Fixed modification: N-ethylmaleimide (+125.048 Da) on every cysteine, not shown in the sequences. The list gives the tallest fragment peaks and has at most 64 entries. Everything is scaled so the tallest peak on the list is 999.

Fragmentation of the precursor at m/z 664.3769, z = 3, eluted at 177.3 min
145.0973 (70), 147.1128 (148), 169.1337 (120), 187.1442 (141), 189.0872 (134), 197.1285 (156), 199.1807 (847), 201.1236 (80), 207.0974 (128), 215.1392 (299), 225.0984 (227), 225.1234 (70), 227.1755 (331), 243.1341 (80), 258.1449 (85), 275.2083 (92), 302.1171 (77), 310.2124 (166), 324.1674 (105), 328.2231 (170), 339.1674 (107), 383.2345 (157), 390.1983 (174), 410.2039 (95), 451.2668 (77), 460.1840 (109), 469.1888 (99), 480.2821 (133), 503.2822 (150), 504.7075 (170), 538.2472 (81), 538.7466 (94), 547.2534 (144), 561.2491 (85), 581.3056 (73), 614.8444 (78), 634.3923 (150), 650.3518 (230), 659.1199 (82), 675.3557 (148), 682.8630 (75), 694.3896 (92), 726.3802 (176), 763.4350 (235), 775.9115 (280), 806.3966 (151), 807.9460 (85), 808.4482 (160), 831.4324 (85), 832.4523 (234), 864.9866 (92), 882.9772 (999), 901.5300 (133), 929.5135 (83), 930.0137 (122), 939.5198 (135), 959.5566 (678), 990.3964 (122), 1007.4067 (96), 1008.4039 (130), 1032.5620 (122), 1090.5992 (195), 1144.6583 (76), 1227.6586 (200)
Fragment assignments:
y1 +K 147.1128
y3 +NE 390.1983
y4 +L 503.2822
y5 +F 650.3518
y6 +L 763.4350
y8 +PV 959.5566
y8²⁺ 480.2821
y9 +M 1090.5992
y10 +H 1227.6586
y11²⁺ +H 682.8630
y12²⁺ +S 726.3802
y13²⁺ +V 775.9115
y14²⁺ +L 832.4523
y15²⁺ +T 882.9772
y16²⁺ +L 939.5198
b2 +LL 227.1755
b3 +T 328.2231
b8 901.5300
b8²⁺ 451.2668
b9 +M 1032.5620
b11²⁺ +PV 614.8444
y2-H2O 258.1449
b3-H2O 310.2124
a2 199.1807
int. PV-CO 169.1337
int. LT-CO 187.1442
int. PV 197.1285
int. LT 215.1392
int. SH 225.0984
int. VSH 324.1674
Sequence: LLTLVSHHMPVLFLNEK (prob. 0.99)
PTMs: none | Elemental formula: C93H151N23O23S | Calculated mass: 1990.1074 Da | Mass error: +0.7 ppm | Explained intensity: 66% | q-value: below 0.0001 | Protein match: Probable DNA mismatch repair protein Msh6 (Msh6, Q9VUM0) | Position in protein: 433-449 | Organism: Drosophila melanogaster | Measured neutral mass: 1990.109 Da | Residues whose order the peaks leave open: P10-V11, N15-E16

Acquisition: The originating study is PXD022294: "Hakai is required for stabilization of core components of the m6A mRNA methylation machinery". The biological material was derived from Drosophila melanogaster. Conditions of this sample: strain: S2R+; material: cells; genotype: control knockdown (lacZ dsRNA). Proteins were subjected to digestion with trypsin. For these measurements the instrument was Q Exactive Plus and fragmentation was done by HCD.